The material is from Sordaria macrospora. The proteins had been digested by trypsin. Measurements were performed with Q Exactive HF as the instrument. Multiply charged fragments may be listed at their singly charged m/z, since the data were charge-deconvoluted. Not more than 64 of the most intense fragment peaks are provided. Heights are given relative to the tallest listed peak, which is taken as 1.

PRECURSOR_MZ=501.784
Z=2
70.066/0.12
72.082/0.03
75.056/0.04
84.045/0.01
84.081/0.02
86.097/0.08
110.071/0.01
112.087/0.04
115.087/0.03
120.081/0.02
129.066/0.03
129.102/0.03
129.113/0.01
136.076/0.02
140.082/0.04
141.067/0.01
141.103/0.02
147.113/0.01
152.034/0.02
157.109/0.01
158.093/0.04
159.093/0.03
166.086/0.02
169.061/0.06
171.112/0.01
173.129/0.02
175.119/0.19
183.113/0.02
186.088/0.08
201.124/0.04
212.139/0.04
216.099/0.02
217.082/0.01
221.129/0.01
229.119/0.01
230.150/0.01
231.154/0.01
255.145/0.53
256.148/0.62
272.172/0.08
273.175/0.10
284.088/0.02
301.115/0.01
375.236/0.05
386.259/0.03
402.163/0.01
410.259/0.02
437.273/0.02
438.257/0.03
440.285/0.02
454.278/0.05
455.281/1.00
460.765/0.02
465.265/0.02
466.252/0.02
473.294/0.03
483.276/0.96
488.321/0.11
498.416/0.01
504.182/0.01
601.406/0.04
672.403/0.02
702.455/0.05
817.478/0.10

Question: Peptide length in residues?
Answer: 9 residues.

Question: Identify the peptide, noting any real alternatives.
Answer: GQDTIITVR
Assignment confidence: secure

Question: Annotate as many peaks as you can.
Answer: y1 (175.119); y3 (375.236); y4 (488.321); y5 (601.406); y6 (702.455); y7 (817.478); b2 (186.088); b3 (301.115); b4 (402.163); y1-18 (157.109); b2-17 (169.061); b3-17 (284.088); a2 (158.093); imm(V) (72.082); imm(Q-17) (84.045); imm(L/I) (86.097); imm(R-17) (112.087); imm(R) (129.113)

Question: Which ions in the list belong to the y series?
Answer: y1, y3, y4, y5, y6 and y7.

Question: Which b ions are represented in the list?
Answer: b2, b3 and b4.

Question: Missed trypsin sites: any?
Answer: Zero.